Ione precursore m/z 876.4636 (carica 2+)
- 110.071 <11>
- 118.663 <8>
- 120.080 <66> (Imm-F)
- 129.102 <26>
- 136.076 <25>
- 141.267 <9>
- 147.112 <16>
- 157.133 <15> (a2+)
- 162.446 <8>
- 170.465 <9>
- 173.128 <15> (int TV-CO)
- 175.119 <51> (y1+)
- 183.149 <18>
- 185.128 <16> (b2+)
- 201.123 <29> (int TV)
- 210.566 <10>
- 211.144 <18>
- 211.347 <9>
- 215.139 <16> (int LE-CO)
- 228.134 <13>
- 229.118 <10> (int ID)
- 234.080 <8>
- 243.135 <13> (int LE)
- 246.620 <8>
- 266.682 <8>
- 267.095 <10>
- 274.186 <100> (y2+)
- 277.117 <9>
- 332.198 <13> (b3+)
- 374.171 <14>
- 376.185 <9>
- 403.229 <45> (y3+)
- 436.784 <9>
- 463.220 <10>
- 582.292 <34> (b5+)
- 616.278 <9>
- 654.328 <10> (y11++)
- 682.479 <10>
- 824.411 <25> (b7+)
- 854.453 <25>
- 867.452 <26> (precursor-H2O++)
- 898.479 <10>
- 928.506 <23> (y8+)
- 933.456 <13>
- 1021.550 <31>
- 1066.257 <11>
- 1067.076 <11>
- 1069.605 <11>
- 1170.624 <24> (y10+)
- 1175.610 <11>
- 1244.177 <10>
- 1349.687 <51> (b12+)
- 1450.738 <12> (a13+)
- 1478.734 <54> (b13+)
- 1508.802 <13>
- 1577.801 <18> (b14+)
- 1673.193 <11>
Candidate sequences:
1. AIFLDLEPTVIDEVR and a sodium ion in place of a proton (+21.982 Da), position not fixed by the fragments (90%)
Precursor neutral mass: 1750.913 Da

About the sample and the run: The sample is from Marchantia polymorpha. Conditions of this sample: run type: fraction series; material: thallus with rhizoids; pooled conditions: Tak-1, Tak-2, Mpfer-1, Mpmri-1; extract: strong cation exchange fractionation; fraction: SCX fraction 7. Proteins were proteolysed with trypsin. The peptide ions were fragmented by HCD; the mass spectrometer was Q Exactive Plus.